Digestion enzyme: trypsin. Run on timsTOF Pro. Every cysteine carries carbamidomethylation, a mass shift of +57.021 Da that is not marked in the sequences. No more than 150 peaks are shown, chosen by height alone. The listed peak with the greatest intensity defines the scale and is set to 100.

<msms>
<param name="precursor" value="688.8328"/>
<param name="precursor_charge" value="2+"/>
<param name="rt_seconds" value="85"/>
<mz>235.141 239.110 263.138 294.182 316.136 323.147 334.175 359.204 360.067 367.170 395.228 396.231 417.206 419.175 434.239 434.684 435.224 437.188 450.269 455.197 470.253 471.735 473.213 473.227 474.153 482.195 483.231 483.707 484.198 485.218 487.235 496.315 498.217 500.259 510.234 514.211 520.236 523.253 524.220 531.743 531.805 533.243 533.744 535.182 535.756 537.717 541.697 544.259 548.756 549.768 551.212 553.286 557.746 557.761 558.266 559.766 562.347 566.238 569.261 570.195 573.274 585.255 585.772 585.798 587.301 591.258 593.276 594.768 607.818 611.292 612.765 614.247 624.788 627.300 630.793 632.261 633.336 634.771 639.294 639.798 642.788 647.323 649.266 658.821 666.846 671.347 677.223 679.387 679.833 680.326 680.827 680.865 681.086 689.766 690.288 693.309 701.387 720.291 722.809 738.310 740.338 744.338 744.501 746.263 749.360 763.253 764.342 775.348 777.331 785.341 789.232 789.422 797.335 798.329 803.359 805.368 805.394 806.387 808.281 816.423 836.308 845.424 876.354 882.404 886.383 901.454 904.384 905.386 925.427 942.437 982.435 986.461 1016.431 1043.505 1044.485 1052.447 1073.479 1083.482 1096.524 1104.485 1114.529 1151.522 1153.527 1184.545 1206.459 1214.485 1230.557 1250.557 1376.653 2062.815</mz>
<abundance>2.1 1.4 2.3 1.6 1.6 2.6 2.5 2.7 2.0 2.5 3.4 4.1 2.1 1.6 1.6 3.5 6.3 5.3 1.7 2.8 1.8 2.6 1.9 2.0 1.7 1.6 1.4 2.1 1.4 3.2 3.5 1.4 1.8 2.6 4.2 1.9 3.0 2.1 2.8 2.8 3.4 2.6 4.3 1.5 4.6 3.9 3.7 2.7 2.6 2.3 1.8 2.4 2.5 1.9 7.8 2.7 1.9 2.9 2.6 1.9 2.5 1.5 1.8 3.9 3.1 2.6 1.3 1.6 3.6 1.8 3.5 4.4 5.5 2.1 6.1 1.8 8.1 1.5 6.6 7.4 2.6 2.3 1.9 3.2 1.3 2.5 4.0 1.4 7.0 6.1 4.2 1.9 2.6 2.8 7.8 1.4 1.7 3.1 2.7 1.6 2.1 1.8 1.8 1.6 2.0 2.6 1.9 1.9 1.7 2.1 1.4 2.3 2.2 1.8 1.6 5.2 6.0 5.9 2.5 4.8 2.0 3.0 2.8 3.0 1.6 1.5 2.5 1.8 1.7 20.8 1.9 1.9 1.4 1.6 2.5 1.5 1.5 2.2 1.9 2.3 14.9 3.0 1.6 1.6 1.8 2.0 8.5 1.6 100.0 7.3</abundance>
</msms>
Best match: VYATHGDHTTFK
Confidence: 99%
Modified residues: none
Molecular formula: C62H89N17O19
Monoisotopic mass: 1375.6521 Da
Precursor mass error: -0.7 ppm
Matched intensity: 44%
Source protein: Complement factor H (LOC110524788, A0A8C7PFF8)
Residues: 1012-1023
Precursor neutral mass: 1375.651 Da
Residues the ladder does not order: G6-D7, H8-T9
Peak labels: a2 = 235.14; b2 = 263.14; y2 = 294.18; b3 = 334.18; int. ATHG = 367.17; y3 = 395.23; b4-H2O = 417.21; b4 = 435.22; int. YATH = 473.21; b10-H2O 2+ = 533.24; y10-H2O 2+ = 548.76; y10 2+ = 557.76; b6-H2O = 611.29; y11-NH3 2+ = 630.79; y5 = 633.34; y11 2+ = 639.29; y11 2+ M+1 = 639.80; precursor-H2O 2+ = 679.83; precursor-NH3 2+ = 680.33; precursor-NH3 2+ M+1 = 680.83; b7 = 744.34; y7 = 805.39; y8-NH3 = 925.43; y8 = 942.44; b9 = 982.44; y9 = 1043.51; b10 = 1083.48; y10-H2O = 1096.52; y10 = 1114.53; b11 = 1230.56; precursor = 1376.65